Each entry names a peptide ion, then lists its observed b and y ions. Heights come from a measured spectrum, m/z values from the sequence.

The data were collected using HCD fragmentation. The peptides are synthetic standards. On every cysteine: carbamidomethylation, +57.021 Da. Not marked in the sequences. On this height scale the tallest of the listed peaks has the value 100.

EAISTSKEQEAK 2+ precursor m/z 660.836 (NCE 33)
147.113 : 11.0 (y1); 201.087 : 51.0 (b2); 218.150 : 29.0 (y2)
314.171 : 7.0 (b3); 475.251 : 6.0 (y4); 504.254 : 27.0 (y9++)
560.796 : 21.0 (y10++); 596.314 : 11.0 (y11++); 604.294 : 11.0 (y5)
732.389 : 13.0 (y6); 819.421 : 31.0 (y7); 920.468 : 31.0 (y8)
974.479 : 4.0 (b9); 1007.500 : 100.0 (y9); 1103.521 : 9.0 (b10)
1120.584 : 12.0 (y10)

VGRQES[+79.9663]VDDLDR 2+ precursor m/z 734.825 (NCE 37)
175.119 : 100.0 (y1); 290.146 : 7.0 (y2); 313.198 : 29.0 (b3)
403.230 : 71.0 (y3); 441.257 : 9.0 (b4); 518.257 : 53.0 (y4)
570.299 : 17.0 (b5); 633.284 : 18.0 (y5); 732.352 : 14.0 (y6)

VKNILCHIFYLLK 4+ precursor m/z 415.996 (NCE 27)
147.113 : 61.0 (y1); 228.171 : 13.0 (b2); 260.197 : 47.0 (y2)
342.214 : 20.0 (b3); 373.281 : 28.0 (y3); 433.239 : 24.0 (b7++)
455.298 : 22.0 (b4); 467.281 : 15.0 (y7++); 489.781 : 19.0 (b8++)
521.302 : 32.0 (y12+++); 536.344 : 27.0 (y4); 547.297 : 100.0 (y8++)
563.315 : 24.0 (b9++); 603.839 : 23.0 (y9++); 683.413 : 24.0 (y5)
796.497 : 31.0 (y6); 865.471 : 19.0 (b7); 933.556 : 13.0 (y7)

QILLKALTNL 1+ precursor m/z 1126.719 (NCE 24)
242.150 : 5.0 (b2); 355.234 : 16.0 (b3); 468.318 : 28.0 (b4)
596.413 : 27.0 (b5); 659.409 : 29.0 (y6); 667.450 : 62.0 (b6)
772.493 : 25.0 (y7); 780.534 : 100.0 (b7); 881.582 : 83.0 (b8)
885.577 : 22.0 (y8)

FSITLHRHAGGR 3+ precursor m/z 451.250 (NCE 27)
175.119 : 2.0 (y1); 235.108 : 12.0 (b2); 249.133 : 2.0 (y5++)
289.162 : 2.0 (y3); 327.183 : 5.0 (y6++); 360.199 : 4.0 (y4)
395.713 : 16.0 (y7++); 449.239 : 2.0 (b4); 452.255 : 18.0 (y8++)
497.258 : 5.0 (y5); 502.778 : 71.0 (y9++); 559.320 : 70.0 (y10++)
602.837 : 100.0 (y11++)

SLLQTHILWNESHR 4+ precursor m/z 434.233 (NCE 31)
175.119 : 72.0 (y1); 200.109 : 12.0 (y3++); 201.123 : 53.0 (b2)
312.178 : 23.0 (y2); 399.210 : 77.0 (y3); 414.691 : 10.0 (y6++)
431.555 : 5.0 (y10+++); 474.241 : 5.0 (y11+++); 511.936 : 10.0 (y12+++)
527.775 : 5.0 (y8++); 528.253 : 60.0 (y4); 596.305 : 24.0 (y9++)
642.295 : 100.0 (y5); 646.828 : 36.0 (y10++); 710.858 : 6.0 (y11++)
711.872 : 5.0 (b12++); 828.375 : 68.0 (y6); 941.459 : 58.0 (y7)
1054.543 : 26.0 (y8)

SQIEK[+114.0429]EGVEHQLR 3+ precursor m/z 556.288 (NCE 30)
175.119 : 5.0 (y1); 216.098 : 60.0 (b2); 277.164 : 5.0 (y4++)
288.203 : 5.0 (y2); 329.182 : 5.0 (b3); 341.685 : 2.0 (y5++)
391.219 : 2.0 (y6++); 416.262 : 8.0 (y3); 419.730 : 6.0 (y7++)
458.225 : 2.0 (b4); 484.251 : 8.0 (y8++); 553.320 : 14.0 (y4)
605.320 : 36.0 (y9++); 669.842 : 48.0 (y10++); 682.363 : 14.0 (y5)
700.362 : 2.0 (b5); 726.384 : 100.0 (y11++); 781.432 : 3.0 (y6)
838.453 : 16.0 (y7); 967.496 : 13.0 (y8); 1209.633 : 2.0 (y9)

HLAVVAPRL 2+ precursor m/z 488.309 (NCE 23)
251.150 : 79.0 (b2); 322.187 : 13.0 (b3); 385.256 : 3.0 (y3)
421.256 : 15.0 (b4); 422.761 : 2.0 (b8++); 456.293 : 8.0 (y4)
520.324 : 6.0 (b5); 555.361 : 22.0 (y5); 591.361 : 3.0 (b6)
654.430 : 19.0 (y6); 725.467 : 100.0 (y7); 838.551 : 20.0 (y8)